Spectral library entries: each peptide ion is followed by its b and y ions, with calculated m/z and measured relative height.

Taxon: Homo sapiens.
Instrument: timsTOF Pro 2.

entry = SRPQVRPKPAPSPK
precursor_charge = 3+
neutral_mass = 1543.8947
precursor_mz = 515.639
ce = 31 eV
mz        Abundance annotation
244.14    100       b2
244.17    92        y2
331.20    56        y3
362.71    78        b6++
428.25    64        y4
469.25    31        b4
475.29    54        b8++
523.81    50        b9++
538.83    55        y10++
559.33    100       b10++
568.32    31        b5
596.34    38        y6
602.86    29        y11++
607.86    13        b11++
651.38    79        b12++
651.39    53        y12++
724.42    14        b6
729.44    71        y13++
821.47    73        b7
821.49    31        y8

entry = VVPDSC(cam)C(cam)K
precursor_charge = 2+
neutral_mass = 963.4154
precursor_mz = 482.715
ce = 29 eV
mz        Abundance annotation
307.14    40        y2
467.17    17        y3
554.21    96        y4
669.23    50        y5
766.29    100       y6

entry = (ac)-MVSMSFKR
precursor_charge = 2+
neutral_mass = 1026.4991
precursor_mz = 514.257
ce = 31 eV
mz        Abundance annotation
273.13    60        b2
450.28    32        y3
537.31    79        y4
668.35    75        y5
755.39    100       y6
854.46    98        y7

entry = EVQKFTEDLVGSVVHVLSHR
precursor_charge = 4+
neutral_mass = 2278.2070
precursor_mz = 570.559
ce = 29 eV
mz        Abundance annotation
374.71    67        y6++
399.21    55        y3
424.25    42        y7++
473.78    24        y8++
485.27    10        b4
512.29    85        y4
517.30    59        y9++
545.81    60        y10++
595.34    22        y11++
611.36    26        y5
632.34    95        b5
651.89    64        y12++
748.42    100       y6
847.49    61        y7
977.46    25        b8
1090.61   34        y10
1189.68   12        y11

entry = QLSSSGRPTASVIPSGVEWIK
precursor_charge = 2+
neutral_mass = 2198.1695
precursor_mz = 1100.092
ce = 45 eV
mz        Abundance annotation
446.28    59        y3
575.32    90        y4
915.49    67        y8
1171.61   26        b12
1284.69   82        b13
1285.72   100       y12

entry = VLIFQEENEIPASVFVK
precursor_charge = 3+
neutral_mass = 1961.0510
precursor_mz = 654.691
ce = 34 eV
mz        Abundance annotation
213.16    18        b2
326.24    9         b3
374.22    40        y7++
393.25    18        y3
473.31    17        b4
492.32    9         y4
579.35    25        y5
601.37    10        b5
650.39    4         y6
681.35    4         y12++
730.41    21        b6
747.44    100       y7
859.46    4         b7
860.52    11        y8
1102.54   4         b9
1103.61   9         y10

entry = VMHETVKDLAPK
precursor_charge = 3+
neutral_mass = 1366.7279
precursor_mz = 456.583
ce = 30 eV
mz        Abundance annotation
368.18    43        b3
497.22    13        b4
543.31    51        y5
598.27    80        b5
671.41    100       y6
770.48    27        y7
1000.57   13        y9

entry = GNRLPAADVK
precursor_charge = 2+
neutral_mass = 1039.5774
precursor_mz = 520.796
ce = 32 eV
mz        Abundance annotation
328.17    19        b3
432.25    79        y4
441.26    58        b4
600.34    60        y6
609.35    77        b6
713.42    92        y7
795.41    100       b8
894.48    23        b9

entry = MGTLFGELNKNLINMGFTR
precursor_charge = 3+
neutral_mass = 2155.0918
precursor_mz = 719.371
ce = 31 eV
mz        Abundance annotation
290.12    38        b3
306.15    70        y5++
403.20    100       b4
480.26    35        y4
597.33    15        y10++
611.30    16        y5
654.35    35        y11++
725.34    55        y6
736.33    50        b7
803.92    26        y14++
838.42    12        y7
877.46    49        y15++
934.00    52        y16++

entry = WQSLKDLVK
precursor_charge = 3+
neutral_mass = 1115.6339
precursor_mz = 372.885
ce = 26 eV
mz        Abundance annotation
359.27    14        y3
402.18    100       b3
474.29    49        y4
602.39    15        y5
715.47    82        y6

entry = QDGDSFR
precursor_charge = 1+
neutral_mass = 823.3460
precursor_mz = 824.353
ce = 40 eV
mz        Abundance annotation
322.19    56        y2
409.22    100       y3
524.25    14        y4
581.27    99        y5
650.24    26        b6